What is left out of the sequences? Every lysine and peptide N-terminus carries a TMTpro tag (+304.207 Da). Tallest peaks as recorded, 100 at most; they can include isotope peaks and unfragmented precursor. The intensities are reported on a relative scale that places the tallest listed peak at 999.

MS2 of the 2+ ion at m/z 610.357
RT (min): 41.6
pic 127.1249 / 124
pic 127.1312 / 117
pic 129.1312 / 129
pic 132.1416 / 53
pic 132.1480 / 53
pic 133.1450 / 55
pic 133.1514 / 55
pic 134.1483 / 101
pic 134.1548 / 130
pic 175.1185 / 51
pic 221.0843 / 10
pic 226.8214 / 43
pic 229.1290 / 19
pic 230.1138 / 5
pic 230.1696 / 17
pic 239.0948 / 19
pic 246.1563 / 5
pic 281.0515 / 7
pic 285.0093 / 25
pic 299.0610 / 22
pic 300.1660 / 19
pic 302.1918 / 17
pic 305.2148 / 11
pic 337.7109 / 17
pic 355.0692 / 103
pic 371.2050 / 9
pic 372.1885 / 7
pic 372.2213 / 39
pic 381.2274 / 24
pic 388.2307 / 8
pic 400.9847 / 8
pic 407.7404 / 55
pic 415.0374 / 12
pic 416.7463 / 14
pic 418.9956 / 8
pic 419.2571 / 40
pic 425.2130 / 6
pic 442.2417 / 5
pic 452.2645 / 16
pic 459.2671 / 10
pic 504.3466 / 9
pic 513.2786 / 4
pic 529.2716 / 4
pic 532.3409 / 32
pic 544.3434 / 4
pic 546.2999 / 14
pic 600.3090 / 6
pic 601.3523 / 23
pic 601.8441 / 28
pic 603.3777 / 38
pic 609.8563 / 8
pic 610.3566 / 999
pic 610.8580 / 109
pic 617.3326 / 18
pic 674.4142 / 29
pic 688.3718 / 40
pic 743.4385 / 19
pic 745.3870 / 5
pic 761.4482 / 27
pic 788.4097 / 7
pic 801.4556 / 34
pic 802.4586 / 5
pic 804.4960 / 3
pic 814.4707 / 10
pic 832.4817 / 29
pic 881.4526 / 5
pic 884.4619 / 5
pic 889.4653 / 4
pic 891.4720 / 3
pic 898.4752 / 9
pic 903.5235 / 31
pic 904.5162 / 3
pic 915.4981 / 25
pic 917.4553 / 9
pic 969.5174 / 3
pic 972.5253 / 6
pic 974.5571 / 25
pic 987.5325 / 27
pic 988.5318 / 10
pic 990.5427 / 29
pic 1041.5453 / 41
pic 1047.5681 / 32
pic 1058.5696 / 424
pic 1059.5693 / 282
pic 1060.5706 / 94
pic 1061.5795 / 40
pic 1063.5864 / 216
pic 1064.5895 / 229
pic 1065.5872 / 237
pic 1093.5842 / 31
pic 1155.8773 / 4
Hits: {"NLAASAAAAR": "99%"}
Chemical formula: C45[13C]7H91N15[15N]2O16
Calculated mass: 1218.7005 Da
Explained intensity: 53%
Organism: Bdellovibrio bacteriovorus
Measured neutral mass: 1218.699 Da
Order taken from the database: none
Fragment ions:
reporter: 127.12
reporter: 127.13
reporter: 129.13
reporter: 132.14
reporter: 132.15
reporter: 133.15
reporter: 133.15
reporter: 134.15
reporter: 134.15
y1: 175.12
y2-NH3: 229.13
internal-AAS: 230.11
y2: 246.16
y3-NH3: 300.17
tag ion: 305.21
y4-NH3: 371.21
y4: 388.23
b1: 419.26
y5-NH3: 442.24
y5: 459.27
a2: 504.35
y6-NH3: 529.27
b2: 532.34
y6: 546.30
y7-NH3: 600.31
prec-H2O^2: 601.35
prec-NH3^2: 601.84
b3: 603.38
prec^2: 610.36
prec^2 M+1: 610.86
y7: 617.33
b4: 674.41
y8: 688.37
b5-H2O: 743.44
b5: 761.45
y9: 801.46
y9 M+1: 802.46
b6-H2O: 814.47
b6: 832.48
b7: 903.52
b8: 974.56

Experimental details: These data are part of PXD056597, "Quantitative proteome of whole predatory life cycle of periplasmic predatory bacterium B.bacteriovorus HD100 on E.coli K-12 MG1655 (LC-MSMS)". The biological source of the sample is Bdellovibrio bacteriovorus HD100. Conditions of this sample: strain: HD100 and K-12 MG1655; material: cell pellet; genotype: wild type; medium: Ca/HEPES buffer. Protease for the digest: trypsin. Instrument: Orbitrap Fusion Lumos.